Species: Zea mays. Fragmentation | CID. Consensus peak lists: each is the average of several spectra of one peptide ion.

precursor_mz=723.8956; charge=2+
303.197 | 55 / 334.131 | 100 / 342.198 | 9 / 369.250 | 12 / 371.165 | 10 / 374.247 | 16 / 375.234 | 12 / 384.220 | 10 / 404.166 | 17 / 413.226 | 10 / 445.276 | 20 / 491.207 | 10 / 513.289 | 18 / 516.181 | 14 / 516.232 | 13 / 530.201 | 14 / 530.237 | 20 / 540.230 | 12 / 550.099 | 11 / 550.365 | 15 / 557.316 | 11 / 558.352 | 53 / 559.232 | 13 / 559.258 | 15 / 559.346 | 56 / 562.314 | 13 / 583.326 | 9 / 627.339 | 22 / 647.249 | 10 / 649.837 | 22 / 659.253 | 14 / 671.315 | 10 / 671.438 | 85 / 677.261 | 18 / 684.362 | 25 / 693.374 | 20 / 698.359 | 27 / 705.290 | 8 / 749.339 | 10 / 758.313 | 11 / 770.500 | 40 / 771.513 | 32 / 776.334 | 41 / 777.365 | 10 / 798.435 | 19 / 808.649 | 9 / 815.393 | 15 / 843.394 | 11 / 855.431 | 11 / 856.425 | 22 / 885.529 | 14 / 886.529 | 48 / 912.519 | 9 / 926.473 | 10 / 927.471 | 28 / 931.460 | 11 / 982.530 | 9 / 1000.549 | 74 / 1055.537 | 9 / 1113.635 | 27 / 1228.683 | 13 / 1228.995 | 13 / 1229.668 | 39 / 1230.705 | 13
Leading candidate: AFDLDDVILAAVGK
ID confidence: very high
Formula: C66H107N15O21; Calculated mass: 1445.7766 Da; Explained intensity: 47%; Bond coverage: 9 of 13
Peaks accounted for:
ion	m/z
b3	334.131
y7	671.438
y10	1000.549
y3	303.197
y6	558.352
b7	776.334
y8	770.500
y8 isotope	771.513
y11	1113.635
y5	445.276
b6	677.261
y9	885.529
b6-H2O	659.253
y12	1228.683
ILAA internal	369.250
y11++	557.316
b7-H2O	758.313
FDLD internal	491.207
b10-H2O	1055.537
y10-H2O	982.530